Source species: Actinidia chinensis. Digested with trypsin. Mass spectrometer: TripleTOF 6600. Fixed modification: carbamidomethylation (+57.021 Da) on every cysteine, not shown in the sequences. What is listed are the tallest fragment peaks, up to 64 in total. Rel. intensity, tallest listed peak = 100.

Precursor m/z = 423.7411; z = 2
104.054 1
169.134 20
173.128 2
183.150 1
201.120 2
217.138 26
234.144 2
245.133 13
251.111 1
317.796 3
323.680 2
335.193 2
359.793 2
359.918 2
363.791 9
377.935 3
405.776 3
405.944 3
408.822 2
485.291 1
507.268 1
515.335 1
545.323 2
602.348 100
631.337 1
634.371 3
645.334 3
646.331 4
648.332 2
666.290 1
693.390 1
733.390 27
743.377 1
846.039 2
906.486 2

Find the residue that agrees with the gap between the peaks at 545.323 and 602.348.
Measured gap 57.025 versus residue mass 57.021: a match to glycine (G).

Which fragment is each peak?
ion	m/z
y2	234.14
y3	335.19
y5	545.32
y6	602.35
y7	733.39
b2	245.13
a2	217.14
imm. M	104.05

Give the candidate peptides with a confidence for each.
LMGPITSK (prob. 0.99)

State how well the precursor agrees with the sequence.
The computed m/z is 423.7413; the error is therefore -0.5 ppm.

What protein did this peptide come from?
Random slug protein (CEY00_Acc23060, A0A2R6Q497), residues 30 to 37.

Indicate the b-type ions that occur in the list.
b2.

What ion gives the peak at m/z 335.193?
Assignment for m/z 335.193: y3, i.e. the last 3 residues (TSK), charge 1+.